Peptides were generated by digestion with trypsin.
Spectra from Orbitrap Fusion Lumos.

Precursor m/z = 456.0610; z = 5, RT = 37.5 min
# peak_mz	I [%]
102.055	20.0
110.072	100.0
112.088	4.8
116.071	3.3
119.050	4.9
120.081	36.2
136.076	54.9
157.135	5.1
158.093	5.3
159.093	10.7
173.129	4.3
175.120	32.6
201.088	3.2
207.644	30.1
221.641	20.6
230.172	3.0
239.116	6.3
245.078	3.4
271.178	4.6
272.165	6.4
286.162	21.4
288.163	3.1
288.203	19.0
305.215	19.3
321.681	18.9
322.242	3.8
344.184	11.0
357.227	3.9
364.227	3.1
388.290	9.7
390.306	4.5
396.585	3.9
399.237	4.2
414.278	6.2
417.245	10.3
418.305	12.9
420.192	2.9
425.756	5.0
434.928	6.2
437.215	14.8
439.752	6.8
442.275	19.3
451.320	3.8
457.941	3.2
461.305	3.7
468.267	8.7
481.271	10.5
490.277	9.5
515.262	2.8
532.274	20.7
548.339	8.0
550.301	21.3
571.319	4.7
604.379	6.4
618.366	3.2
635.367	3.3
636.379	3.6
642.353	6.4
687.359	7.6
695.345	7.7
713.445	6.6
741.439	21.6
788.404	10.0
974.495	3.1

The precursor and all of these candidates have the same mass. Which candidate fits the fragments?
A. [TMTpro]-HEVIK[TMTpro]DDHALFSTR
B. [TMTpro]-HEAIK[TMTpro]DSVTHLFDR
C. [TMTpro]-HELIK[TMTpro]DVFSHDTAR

The peptide is [TMTpro]-HEAIK[TMTpro]DSVTHLFDR (B). The matched b and y ions number 5 for A, 14 for B and 5 for C.

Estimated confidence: firm
Matched peaks: y1 at 175.120; y3 at 437.215; y4 at 550.301; y5 at 687.359; y5++ at 344.184; y6 at 788.404; b1 at 442.275; b1++ at 221.641; b2 at 571.319; b2++ at 286.162; b3 at 642.353; b3++ at 321.681; b5+++ at 396.585; b6+++ at 434.928; y1-NH3 at 158.093; y3-NH3 at 420.192; a1 at 414.278; internal-EA at 201.088; internal-TH at 239.116; internal-K[TMTpro]D at 548.339; internal-K[TMTpro]DS at 635.367; imm E at 102.055; imm H at 110.072; imm R-NH3 at 112.088; imm F at 120.081; intact tag at 305.215